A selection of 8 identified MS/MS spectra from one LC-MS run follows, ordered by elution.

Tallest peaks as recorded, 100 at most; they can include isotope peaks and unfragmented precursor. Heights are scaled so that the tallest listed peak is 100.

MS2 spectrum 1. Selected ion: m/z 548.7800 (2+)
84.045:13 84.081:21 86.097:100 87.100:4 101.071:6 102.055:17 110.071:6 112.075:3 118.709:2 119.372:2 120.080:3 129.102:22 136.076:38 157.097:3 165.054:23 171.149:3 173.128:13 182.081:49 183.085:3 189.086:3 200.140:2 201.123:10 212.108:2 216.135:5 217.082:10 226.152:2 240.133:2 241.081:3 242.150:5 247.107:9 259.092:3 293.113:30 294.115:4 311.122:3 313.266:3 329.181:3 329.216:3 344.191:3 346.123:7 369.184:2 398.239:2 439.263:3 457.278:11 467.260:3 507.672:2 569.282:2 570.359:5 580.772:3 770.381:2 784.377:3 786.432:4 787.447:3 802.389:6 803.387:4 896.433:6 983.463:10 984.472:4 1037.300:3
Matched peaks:
- 182.081: y1 +Y
- 311.122: y2 +E
- 896.433: y7
- 983.463: y8 +S
- 201.123: b2 +IS
- 329.216: b3 +K
- 457.278: b4 +Q
- 570.359: b5 +L
- 786.432: b7 +SE
- 293.113: y2-H2O
- 439.263: b4-H2O
- 173.128: a2
- 189.086: internal-SE-CO
- 216.135: internal-SK
- 217.082: internal-SE
- 241.081: internal-EE-H2O
- 242.150: internal-QL
- 259.092: internal-EE
- 329.181: internal-QLS
- 344.191: internal-SKQ
- 346.123: internal-SEE
- 84.045: imm. E-H2O
- 84.081: imm. K-NH3
- 86.097: imm. L/I
- 101.071: imm. Q
- 102.055: imm. E
- 136.076: imm. Y
- 87.100: imm. L/I+i
- 183.085: y1+i
- 294.115: y2-H2O+i
- 787.447: b7+i
- 984.472: y8+i
Suggested sequence: ISKQLSEEY
Assignment confidence: high, 99%
Calculated mass: 1095.5448 Da | Matched intensity: 77% | Backbone bonds with an ion: 7 of 8 | Measured neutral mass: 1095.545 Da

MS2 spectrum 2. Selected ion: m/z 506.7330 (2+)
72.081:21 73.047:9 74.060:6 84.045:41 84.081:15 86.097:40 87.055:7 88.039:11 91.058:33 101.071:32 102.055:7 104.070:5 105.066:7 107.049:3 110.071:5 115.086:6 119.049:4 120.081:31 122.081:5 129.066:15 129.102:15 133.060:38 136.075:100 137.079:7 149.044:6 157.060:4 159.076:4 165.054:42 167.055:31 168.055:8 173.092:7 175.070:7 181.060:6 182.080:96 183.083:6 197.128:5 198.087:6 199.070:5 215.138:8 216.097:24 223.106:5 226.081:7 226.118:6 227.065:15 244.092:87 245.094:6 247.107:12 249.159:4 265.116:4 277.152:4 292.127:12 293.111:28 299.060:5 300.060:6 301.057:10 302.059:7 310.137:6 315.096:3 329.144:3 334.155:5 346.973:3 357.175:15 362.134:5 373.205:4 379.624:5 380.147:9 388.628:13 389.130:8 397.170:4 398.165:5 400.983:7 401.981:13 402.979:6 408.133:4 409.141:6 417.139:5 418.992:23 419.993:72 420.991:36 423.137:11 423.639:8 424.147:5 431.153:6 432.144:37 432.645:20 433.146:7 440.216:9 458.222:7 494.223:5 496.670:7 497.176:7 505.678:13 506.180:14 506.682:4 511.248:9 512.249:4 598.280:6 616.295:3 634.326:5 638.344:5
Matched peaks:
- 182.080: y1 +Y
- 310.137: y2 +Q
- 397.170: y3 +S
- 244.092: b2 +DQ
- 357.175: b3 +I
- 458.222: b4 +T
- 616.295: b6 +AS
- 292.127: y2-H2O
- 293.111: y2-NH3
- 380.147: y3-NH3
- 226.081: b2-H2O
- 227.065: b2-NH3
- 440.216: b4-H2O
- 511.248: b5-H2O
- 598.280: b6-H2O
- 88.039: a1
- 216.097: a2
- 373.205: internal-ITAS
- 74.060: imm. T
- 84.045: imm. Q-NH3
- 86.097: imm. L/I
- 101.071: imm. Q
- 136.075: imm. Y
- 137.079: imm. Y+i
- 183.083: y1+i
- 245.094: b2+i
- 512.249: b5-H2O+i
Suggested sequence: DQITASSQY
Assignment confidence: high, 99%
Calculated mass: 1011.4509 Da | Matched intensity: 43% | Backbone bonds with an ion: 6 of 8 | Measured neutral mass: 1011.451 Da

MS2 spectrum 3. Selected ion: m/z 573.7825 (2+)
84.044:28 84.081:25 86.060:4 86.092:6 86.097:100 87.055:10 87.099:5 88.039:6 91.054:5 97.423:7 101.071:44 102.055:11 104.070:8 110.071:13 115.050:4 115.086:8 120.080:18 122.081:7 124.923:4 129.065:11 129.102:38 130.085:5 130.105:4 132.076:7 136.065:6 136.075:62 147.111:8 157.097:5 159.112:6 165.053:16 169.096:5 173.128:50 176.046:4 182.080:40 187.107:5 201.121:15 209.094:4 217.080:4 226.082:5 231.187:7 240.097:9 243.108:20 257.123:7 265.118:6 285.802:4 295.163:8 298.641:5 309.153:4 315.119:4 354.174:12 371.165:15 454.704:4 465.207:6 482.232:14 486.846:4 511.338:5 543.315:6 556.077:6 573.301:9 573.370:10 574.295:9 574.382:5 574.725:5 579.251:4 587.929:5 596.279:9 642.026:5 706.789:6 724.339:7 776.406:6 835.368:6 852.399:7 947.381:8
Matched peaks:
- 182.080: y1 +Y
- 295.163: y2 +L
- 776.406: y7
- 243.108: b2 +NQ
- 371.165: b3 +Q
- 596.279: b6 +PGA
- 724.339: b7 +Q
- 852.399: b8 +Q
- 226.082: b2-NH3
- 579.251: b6-NH3
- 835.368: b8-NH3
- 87.055: a1
- 257.123: internal-GAQ
- 354.174: internal-QQP
- 482.232: internal-PGAQQ
- 84.044: imm. Q-NH3
- 86.097: imm. L/I
- 101.071: imm. Q
- 136.075: imm. Y
- 87.099: imm. L/I+i
Suggested sequence: NQQPGAQQLY
Assignment confidence: high, 99%
Calculated mass: 1145.5465 Da | Matched intensity: 48% | Backbone bonds with an ion: 6 of 9 | Measured neutral mass: 1145.550 Da

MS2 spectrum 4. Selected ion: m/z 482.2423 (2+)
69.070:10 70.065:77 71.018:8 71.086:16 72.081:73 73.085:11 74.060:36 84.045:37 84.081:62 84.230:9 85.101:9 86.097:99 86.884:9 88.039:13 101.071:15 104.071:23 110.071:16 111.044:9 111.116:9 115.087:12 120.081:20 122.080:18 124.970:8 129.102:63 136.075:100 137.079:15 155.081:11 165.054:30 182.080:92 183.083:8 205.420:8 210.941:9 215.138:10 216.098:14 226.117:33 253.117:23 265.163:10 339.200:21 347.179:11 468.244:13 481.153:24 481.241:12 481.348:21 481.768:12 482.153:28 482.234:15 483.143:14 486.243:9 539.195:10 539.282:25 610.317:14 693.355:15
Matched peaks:
- 182.080: y1 +Y
- 253.117: y2 +A
- 226.117: b2 +PQ
- 339.200: b3 +I
- 468.244: b4 +E
- 539.282: b5 +A
- 610.317: b6 +A
- 693.355: b7-H2O
- 482.234: prec(2+)
- 70.065: imm. P
- 74.060: imm. T
- 84.045: imm. E-H2O
- 86.097: imm. L/I
- 101.071: imm. Q
- 136.075: imm. Y
- 137.079: imm. Y+i
- 183.083: y1+i
Suggested sequence: PQIEAATAY
Assignment confidence: high, 99%
Calculated mass: 962.4709 Da | Matched intensity: 50% | Backbone bonds with an ion: 7 of 8 | Measured neutral mass: 962.470 Da

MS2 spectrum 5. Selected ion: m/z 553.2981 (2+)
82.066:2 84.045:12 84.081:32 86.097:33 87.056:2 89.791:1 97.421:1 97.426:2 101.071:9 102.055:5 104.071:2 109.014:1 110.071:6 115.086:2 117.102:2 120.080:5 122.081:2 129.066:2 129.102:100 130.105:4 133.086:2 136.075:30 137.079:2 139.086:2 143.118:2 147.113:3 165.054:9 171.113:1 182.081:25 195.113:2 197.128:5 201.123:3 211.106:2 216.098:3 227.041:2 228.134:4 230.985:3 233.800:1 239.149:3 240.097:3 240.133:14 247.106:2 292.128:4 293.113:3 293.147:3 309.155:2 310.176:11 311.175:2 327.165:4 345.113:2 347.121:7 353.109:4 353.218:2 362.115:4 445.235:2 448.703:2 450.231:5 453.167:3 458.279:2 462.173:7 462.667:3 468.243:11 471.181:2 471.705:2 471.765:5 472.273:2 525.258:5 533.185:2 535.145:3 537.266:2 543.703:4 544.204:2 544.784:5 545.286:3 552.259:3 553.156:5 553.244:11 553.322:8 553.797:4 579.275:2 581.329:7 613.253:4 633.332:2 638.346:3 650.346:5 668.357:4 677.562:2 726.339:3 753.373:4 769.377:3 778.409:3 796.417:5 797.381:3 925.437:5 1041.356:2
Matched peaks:
- 182.081: y1 +Y
- 310.176: y2 +K
- 525.258: y4 +SQ
- 638.346: y5 +L
- 753.373: y6 +D
- 353.218: b3 +(-17.03)-QLK
- 468.243: b4 +D
- 581.329: b5 +L
- 668.357: b6 +S
- 796.417: b7 +Q
- 293.147: y2-NH3
- 450.231: b4-H2O
- 650.346: b6-H2O
- 778.409: b7-H2O
- 84.045: a1
- 197.128: a2
- 544.784: prec-NH3(2+)
- 84.081: imm. K-NH3
- 86.097: imm. L/I
- 101.071: imm. Q
- 136.075: imm. Y
- 137.079: imm. Y+i
- 311.175: y2+i
- 545.286: prec-NH3(2+)+i
Suggested sequence: (-17.03)-QLKDLSQKY
Assignment confidence: high, 99%
Calculated mass: 1104.5815 Da | Matched intensity: 40% | Backbone bonds with an ion: 6 of 8 | Measured neutral mass: 1104.582 Da

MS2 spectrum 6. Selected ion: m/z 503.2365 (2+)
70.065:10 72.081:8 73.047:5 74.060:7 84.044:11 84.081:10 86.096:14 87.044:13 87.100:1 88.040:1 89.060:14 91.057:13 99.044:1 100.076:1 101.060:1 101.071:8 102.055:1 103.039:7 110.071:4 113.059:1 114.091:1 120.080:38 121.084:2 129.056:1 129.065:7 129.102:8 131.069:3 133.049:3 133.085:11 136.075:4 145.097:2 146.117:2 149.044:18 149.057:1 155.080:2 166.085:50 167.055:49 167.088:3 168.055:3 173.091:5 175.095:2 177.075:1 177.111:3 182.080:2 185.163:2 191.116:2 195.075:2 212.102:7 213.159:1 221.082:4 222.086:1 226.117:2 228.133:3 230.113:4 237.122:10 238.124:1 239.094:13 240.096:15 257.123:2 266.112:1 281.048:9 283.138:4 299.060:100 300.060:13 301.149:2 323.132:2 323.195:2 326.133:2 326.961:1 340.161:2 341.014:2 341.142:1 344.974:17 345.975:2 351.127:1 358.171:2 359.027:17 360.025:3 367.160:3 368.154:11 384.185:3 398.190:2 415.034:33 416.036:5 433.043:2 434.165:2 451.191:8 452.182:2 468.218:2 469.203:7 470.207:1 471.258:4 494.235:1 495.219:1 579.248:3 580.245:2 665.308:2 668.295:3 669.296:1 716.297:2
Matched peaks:
- 166.085: y1 +F
- 237.122: y2 +A
- 240.096: b2 +(-17.03)-QQ
- 368.154: b3 +Q
- 469.203: b4 +T
- 668.295: b6 +QA
- 351.127: b3-NH3
- 451.191: b4-H2O
- 579.248: b5-H2O
- 84.044: a1
- 212.102: a2
- 340.161: a3
- 283.138: internal-TQA-H2O
- 301.149: internal-TQA
- 358.171: internal-QQT
- 74.060: imm. T
- 101.071: imm. Q
- 120.080: imm. F
- 121.084: imm. F+i
- 167.088: y1+i
- 238.124: y2+i
- 470.207: b4+i
- 580.245: b5-H2O+i
- 669.296: b6+i
Suggested sequence: (-17.03)-QQQTQATAF
Assignment confidence: high, 99%
Calculated mass: 1004.4563 Da | Matched intensity: 28% | Backbone bonds with an ion: 6 of 8 | Measured neutral mass: 1004.458 Da

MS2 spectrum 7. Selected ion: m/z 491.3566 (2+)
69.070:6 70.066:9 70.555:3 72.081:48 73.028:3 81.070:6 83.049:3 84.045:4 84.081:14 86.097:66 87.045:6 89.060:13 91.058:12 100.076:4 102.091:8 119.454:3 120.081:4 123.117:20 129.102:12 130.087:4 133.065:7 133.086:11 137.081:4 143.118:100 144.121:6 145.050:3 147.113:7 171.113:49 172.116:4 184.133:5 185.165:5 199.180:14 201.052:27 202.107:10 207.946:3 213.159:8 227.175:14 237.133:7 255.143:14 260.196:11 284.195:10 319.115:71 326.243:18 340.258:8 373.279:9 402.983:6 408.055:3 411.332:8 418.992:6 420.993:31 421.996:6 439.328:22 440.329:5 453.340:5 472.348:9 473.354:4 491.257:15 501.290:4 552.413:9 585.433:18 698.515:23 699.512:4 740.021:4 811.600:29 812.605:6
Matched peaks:
- 147.113: y1 +K
- 260.196: y2 +L
- 373.279: y3 +I
- 472.348: y4 +V
- 585.433: y5 +L
- 698.515: y6 +L
- 811.600: y7 +L
- 171.113: b2 +AV
- 284.195: b3 +L
- 129.102: y1-H2O
- 130.087: y1-NH3
- 143.118: a2
- 185.165: internal-VL-CO
- 199.180: internal-LL-CO
- 213.159: internal-VL
- 227.175: internal-LL
- 326.243: internal-VLL
- 340.258: internal-LLL
- 439.328: internal-VLLL
- 72.081: imm. V
- 84.081: imm. K-NH3
- 86.097: imm. L/I
- 144.121: a2+i
- 172.116: b2+i
- 440.329: internal-VLLL+i
- 473.354: y4+i
- 699.512: y6+i
- 812.605: y7+i
Suggested sequence: AVLLLVILK
Assignment confidence: high, 99%
Calculated mass: 980.6998 Da | Matched intensity: 59% | Backbone bonds with an ion: 7 of 8 | Measured neutral mass: 980.699 Da

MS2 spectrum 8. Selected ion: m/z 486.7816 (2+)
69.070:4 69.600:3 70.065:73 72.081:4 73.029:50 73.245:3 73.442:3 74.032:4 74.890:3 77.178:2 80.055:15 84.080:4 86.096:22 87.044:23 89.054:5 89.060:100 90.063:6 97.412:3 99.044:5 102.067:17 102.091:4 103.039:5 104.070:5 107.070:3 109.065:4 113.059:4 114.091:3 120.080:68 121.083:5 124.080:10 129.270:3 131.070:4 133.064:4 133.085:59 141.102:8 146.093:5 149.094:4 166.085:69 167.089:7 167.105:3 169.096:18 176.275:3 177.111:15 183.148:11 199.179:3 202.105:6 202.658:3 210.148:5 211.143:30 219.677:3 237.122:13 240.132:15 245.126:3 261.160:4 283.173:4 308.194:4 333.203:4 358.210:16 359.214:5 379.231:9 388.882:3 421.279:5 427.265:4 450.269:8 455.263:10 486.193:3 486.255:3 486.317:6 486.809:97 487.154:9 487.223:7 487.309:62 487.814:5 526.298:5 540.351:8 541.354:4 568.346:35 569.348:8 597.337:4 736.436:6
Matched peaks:
- 166.085: y1 +F
- 237.122: y2 +A
- 211.143: b2 +PL
- 358.210: b3 +F
- 455.263: b4 +P
- 568.346: b5 +L
- 736.436: b7 +PA
- 183.148: a2
- 427.265: a4
- 540.351: a5
- 141.102: internal-PA-CO
- 169.096: internal-PA
- 240.132: internal-PAA
- 245.126: internal-FP
- 261.160: internal-LF
- 308.194: internal-PLP
- 379.231: internal-PLPA
- 450.269: internal-PLPAA
- 70.065: imm. P
- 86.096: imm. L/I
- 120.080: imm. F
- 121.083: imm. F+i
- 167.089: y1+i
- 359.214: b3+i
- 541.354: a5+i
- 569.348: b5+i
Suggested sequence: PLFPLPAAF
Assignment confidence: fairly high, 90%
Calculated mass: 971.5480 Da | Matched intensity: 42% | Backbone bonds with an ion: 6 of 8 | Measured neutral mass: 971.549 Da

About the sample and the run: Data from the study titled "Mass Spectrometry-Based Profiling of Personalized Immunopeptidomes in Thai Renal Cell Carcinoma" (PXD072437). The origin of the sample is Homo sapiens. Immunopeptidomes of renal cell carcinoma tumours from 13 patients were profiled to find tumour-specific HLA class I ligands and neoantigens. Patient exome sequencing gave personalised protein databases. Peptides were identified by database search and de novo sequencing, and each tumour's peptides were fractionated and run as a fraction series. Tissue pulverised and lysed; HLA class I complexes immunopurified with W6/32 antibody on Protein G; peptides eluted in 10% acetic acid; offline RP-HPLC into 11 pooled fractions; nano LC-MS/MS on Q Exactive, label-free. Recorded for this sample: material: kidney tumour tissue; clinical group: renal cell carcinoma; extract: HLA class I immunopeptides (W6/32 immunoprecipitation); fraction: 11. Digestion: none; peptides measured without protease treatment. Which instrument? Q Exactive HF.